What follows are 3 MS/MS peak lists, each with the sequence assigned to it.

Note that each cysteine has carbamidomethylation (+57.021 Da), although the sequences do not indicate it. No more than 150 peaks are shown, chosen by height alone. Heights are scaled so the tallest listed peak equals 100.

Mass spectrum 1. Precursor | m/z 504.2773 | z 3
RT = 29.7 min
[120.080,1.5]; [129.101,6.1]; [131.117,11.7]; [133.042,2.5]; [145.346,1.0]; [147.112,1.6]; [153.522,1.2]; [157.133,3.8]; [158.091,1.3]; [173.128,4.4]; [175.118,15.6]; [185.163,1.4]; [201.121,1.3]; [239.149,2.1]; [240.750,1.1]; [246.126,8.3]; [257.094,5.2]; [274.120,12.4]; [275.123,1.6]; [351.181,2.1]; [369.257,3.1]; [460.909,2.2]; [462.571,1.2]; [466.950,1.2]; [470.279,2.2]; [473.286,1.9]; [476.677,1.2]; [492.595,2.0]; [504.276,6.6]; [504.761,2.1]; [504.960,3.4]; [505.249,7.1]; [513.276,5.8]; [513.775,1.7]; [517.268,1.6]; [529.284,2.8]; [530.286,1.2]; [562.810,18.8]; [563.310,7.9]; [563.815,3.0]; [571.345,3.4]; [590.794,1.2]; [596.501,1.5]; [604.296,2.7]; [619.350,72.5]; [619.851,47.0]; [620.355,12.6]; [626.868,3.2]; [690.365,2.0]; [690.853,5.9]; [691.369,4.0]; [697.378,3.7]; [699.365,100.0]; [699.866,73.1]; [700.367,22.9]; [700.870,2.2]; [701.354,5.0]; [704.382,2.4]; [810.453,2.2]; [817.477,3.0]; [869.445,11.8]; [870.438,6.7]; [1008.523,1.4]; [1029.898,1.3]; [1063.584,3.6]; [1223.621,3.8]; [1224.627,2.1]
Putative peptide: ICLVRPAPSNIDR, 0.99
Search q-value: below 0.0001
Source protein: Arf-GAP with ANK repeat and PH domain-containing protein cnt-1 (cnt-1, Q9XXH8)
Taxon: Caenorhabditis elegans
Ions assigned:
  133.042 imm C(cam)
  158.091 y1-NH3
  175.118 y1
  246.126 a2
  274.120 b2
  275.123 b2+i
  351.181 y6²⁺
  369.257 int(LVR)
  504.276 parent³⁺
  513.276 y9²⁺
  513.775 y9²⁺+i
  517.268 y4
  562.810 y10²⁺
  563.310 y10²⁺+i
  563.815 y10²⁺+2i
  604.296 y5
  619.350 y11²⁺
  619.851 y11²⁺+i
  620.355 y11²⁺+2i
  690.365 y12-H2O²⁺
  690.853 y12-NH3²⁺
  699.365 y12²⁺
  699.866 y12²⁺+i
  700.367 y12²⁺+2i
  700.870 y12²⁺+3i
  701.354 y6
  810.453 b7
  869.445 y8
  1008.523 y9-NH3

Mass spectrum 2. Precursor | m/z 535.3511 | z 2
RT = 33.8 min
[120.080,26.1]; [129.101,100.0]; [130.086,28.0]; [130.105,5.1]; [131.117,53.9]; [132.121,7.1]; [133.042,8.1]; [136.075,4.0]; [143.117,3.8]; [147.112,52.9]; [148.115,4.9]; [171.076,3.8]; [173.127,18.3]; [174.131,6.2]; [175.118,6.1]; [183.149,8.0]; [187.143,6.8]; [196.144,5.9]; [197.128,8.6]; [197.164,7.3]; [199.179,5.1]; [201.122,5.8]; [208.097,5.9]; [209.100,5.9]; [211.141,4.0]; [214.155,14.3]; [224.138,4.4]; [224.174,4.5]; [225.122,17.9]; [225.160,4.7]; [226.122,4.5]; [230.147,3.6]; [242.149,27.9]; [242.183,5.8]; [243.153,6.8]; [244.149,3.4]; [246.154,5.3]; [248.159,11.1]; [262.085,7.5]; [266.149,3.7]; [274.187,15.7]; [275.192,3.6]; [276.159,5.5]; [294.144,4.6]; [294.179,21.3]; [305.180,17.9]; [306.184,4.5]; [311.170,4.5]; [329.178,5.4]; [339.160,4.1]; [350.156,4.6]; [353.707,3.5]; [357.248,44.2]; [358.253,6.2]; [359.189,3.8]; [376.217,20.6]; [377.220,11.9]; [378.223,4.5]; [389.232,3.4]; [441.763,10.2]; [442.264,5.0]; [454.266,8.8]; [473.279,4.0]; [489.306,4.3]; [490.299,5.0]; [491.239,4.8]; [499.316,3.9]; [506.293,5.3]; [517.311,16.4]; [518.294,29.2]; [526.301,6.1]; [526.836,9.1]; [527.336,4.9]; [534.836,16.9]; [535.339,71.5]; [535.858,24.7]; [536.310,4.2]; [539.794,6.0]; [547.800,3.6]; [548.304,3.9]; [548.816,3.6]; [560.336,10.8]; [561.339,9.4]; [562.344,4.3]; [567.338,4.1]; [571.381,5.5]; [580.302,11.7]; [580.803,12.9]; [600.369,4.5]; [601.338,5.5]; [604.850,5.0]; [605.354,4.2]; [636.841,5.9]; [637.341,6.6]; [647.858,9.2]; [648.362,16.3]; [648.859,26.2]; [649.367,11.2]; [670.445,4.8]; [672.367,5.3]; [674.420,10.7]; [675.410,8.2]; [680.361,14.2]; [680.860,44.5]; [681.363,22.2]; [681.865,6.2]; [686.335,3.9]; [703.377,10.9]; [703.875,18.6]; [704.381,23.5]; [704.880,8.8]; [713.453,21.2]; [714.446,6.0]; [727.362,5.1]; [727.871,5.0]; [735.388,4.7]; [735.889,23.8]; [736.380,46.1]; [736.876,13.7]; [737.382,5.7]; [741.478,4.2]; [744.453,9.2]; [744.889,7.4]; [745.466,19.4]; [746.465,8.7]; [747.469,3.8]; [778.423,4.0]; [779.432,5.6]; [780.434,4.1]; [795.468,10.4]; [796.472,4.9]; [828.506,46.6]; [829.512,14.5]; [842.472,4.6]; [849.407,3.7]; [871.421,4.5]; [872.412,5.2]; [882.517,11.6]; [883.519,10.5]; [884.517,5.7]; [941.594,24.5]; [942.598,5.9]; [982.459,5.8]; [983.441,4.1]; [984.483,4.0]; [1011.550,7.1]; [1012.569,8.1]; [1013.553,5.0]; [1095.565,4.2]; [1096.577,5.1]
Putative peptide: KLSAVTIPIK, 0.99
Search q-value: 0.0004
Source protein: RNA-directed RNA polymerase (rrf-1, G5ECM1)
Taxon: Caenorhabditis elegans
Ions assigned:
  129.101 y1-H2O
  130.086 y1-NH3
  130.105 y1-H2O+i
  147.112 y1
  148.115 y1+i
  224.174 b2-H2O
  225.160 b2-NH3
  242.183 b2
  357.248 y3
  358.253 y3+i
  359.189 int(SAVT)
  499.316 b5
  526.836 parent-NH3²⁺
  527.336 parent-NH3²⁺+i
  571.381 y5
  600.369 b6
  670.445 y6
  713.453 b7
  741.478 y7
  828.506 y8
  829.512 y8+i
  941.594 y9
  942.598 y9+i

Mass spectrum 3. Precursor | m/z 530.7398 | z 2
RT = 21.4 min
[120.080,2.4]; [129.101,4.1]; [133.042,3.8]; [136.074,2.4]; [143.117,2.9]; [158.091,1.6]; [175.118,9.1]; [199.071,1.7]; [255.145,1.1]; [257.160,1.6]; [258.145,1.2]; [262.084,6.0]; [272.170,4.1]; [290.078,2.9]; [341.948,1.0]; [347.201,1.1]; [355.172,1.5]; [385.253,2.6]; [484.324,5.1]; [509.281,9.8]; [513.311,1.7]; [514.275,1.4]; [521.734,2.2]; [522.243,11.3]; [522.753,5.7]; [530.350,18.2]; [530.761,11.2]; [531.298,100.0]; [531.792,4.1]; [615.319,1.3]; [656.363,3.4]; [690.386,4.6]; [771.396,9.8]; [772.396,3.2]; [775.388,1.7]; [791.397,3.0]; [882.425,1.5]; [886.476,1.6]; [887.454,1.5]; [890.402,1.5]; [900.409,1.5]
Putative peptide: CEDGDVLPR, 0.99
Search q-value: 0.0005
Source protein: Cell surface receptor daf-1 (daf-1, P20792)
Taxon: Caenorhabditis elegans
Ions assigned:
  133.042 a1
  158.091 y1-NH3
  175.118 y1
  255.145 y2-NH3
  262.084 a2
  272.170 y2
  290.078 b2
  385.253 y3
  484.324 y4
  521.734 parent-H2O²⁺
  656.363 y6
  771.396 y7
  772.396 y7+i
  882.425 y8-H2O

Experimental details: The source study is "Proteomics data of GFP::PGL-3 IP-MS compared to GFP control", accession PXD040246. Species sampled: Caenorhabditis elegans. The protease used was trypsin. How were the spectra acquired? On Orbitrap Exploris 480, using HCD.